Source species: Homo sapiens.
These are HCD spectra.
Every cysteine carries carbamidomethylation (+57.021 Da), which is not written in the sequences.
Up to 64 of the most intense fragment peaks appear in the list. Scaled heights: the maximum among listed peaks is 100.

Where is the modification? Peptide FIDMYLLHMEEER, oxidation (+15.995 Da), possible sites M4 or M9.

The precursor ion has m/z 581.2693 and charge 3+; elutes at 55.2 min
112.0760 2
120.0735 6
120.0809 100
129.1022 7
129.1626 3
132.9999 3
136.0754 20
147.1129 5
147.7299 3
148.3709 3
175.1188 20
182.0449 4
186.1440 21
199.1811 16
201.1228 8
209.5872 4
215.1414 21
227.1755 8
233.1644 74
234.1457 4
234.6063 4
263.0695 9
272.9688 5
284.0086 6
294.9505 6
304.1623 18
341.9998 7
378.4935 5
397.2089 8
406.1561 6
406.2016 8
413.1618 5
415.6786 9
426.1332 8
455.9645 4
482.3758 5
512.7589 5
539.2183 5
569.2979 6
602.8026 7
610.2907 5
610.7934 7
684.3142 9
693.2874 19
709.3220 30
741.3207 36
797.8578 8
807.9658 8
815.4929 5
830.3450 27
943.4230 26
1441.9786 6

Modification at M4 explains y5 at 693.2874, y6 at 830.3450 and y7 at 943.4230; modification at M9 does not. The site is M4, that is, FIDM(ox)YLLHMEEER.

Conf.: firm
Peak labels: Imm-F 120.0809, a2 233.1644, y11 2+ 741.3207, y11-CH4SO 2+ 709.3220, y6 830.3450, y7 943.4230, Imm-Y 136.0754, y1 175.1188, y5 693.2874, y2 304.1623, internal-LL-CO 199.1811, internal-DM(ox) 263.0695, y6 2+ 415.6786, y12 2+ 797.8578, internal-DM(ox)Y 426.1332, internal-LL 227.1755, y9 2+ 13C 610.7934, y9 2+ 610.2907, internal-IDM(ox)Y 539.2183